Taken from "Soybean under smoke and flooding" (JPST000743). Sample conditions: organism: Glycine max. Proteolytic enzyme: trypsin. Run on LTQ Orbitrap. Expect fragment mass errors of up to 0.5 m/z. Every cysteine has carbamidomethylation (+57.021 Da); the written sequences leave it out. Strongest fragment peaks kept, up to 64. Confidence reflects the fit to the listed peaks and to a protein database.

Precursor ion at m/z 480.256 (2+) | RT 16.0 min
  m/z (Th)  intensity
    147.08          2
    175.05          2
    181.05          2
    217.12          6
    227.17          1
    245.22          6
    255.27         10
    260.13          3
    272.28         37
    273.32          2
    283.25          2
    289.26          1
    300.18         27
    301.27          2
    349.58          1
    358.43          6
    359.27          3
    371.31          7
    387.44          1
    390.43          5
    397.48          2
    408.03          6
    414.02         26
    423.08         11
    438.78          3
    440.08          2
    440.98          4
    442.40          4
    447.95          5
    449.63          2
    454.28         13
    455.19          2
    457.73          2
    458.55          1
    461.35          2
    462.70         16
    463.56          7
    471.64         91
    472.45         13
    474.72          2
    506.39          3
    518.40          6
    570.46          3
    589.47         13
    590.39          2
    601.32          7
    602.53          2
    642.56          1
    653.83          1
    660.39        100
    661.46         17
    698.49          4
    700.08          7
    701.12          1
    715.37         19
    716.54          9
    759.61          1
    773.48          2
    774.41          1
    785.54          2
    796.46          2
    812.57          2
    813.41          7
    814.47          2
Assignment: WIAAQTNR
Posterior probability: 99%
Bonds covered: 4 of 7; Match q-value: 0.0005; Stretches of unproven order: W1-I2, T6-R8
Fragment assignments:
- 272.28: a2
- 300.18: b2
- 371.31: b3
- 390.43: y3
- 442.40: b4
- 471.64: p-H2O++
- 518.40: y4
- 570.46: b5
- 589.47: y5
- 590.39: y5 13C
- 660.39: y6
- 661.46: y6 13C